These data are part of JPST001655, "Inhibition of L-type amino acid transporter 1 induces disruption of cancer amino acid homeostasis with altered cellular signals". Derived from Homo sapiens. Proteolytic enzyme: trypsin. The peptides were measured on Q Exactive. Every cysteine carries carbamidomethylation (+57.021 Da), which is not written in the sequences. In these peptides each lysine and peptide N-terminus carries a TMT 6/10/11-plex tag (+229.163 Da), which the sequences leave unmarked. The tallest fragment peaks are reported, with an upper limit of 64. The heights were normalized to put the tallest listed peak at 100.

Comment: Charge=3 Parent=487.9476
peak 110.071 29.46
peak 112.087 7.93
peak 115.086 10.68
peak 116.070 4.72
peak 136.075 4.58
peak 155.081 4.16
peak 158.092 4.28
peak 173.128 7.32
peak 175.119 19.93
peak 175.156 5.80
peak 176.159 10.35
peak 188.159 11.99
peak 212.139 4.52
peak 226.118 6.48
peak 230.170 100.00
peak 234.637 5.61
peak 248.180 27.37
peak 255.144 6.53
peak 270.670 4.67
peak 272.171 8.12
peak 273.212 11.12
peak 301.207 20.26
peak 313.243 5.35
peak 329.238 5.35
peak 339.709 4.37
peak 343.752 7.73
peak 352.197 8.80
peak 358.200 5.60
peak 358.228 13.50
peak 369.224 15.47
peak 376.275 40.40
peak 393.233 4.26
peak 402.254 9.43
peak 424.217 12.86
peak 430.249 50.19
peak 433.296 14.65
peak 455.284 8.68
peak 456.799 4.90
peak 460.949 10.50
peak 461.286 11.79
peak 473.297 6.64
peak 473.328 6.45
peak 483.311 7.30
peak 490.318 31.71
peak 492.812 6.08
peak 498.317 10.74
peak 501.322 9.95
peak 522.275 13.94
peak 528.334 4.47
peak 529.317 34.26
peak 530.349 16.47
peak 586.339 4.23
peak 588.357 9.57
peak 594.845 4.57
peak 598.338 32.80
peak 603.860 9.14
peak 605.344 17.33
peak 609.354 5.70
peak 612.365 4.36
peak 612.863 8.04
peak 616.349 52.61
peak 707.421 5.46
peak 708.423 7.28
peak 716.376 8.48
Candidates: {"IGTDIQDNK": 0.85}
Mods: only the fixed ones; Chemical formula: C57[13C]8H110N14[15N]2O21; Error: -2.1 ppm; Cleavages seen: 5 of 8
Annotation:
* 230.170 = intact tag
* 616.349 = b4
* 376.275 = y1
* 598.338 = b4-18
* 490.318 = y2
* 605.344 = y3
* 501.322 = b3
* 588.357 = a4
* 716.376 = y4-17
* 483.311 = b3-18
* 473.328 = a3
* 358.200 = y4-18^2